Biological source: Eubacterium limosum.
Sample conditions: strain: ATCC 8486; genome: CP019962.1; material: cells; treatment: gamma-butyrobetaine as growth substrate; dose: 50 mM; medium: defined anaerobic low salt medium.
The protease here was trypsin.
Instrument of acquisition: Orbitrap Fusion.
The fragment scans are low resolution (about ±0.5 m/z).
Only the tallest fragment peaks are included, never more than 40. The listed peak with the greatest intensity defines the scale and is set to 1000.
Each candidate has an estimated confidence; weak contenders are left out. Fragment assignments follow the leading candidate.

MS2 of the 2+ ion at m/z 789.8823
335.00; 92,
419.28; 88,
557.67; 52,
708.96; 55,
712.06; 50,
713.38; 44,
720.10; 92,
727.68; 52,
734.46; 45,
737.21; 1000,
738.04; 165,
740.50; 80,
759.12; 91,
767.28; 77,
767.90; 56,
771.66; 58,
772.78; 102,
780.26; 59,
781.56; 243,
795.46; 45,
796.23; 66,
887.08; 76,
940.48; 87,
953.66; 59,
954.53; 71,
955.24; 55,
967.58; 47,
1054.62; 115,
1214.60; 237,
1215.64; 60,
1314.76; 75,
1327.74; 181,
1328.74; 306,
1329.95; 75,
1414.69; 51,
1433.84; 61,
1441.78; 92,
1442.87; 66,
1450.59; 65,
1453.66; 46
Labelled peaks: 795.46 (y7), 953.66 (y9 +SA), 1054.62 (y10 +T), 1214.60 (y11 +C[Carbamidomethyl]), 1327.74 (y12 +I), 1441.78 (y13 +N), 713.38 (b6), 767.28 (b7-NH3), 419.28 (b8-H2O++), 1314.76 (b12-NH3), 1414.69 (b13-H2O), 1215.64 (y11 13C), 1442.87 (y13 13C)
Interpretation: HNIC[Carbamidomethyl]TSAAFISETK
Estimated probability: 0.99
Also possible: none
Molecular formula: C67H107N19O23S
Calculated mass: 1577.7508 Da
Share of listed intensity explained: 27%
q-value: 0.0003
Protein match: Endolytic murein transglycosylase (mltG, A0AAC9W284)
Protein positions: 282-295
Species: Eubacterium limosum
Residues whose order the peaks leave open: A8-K14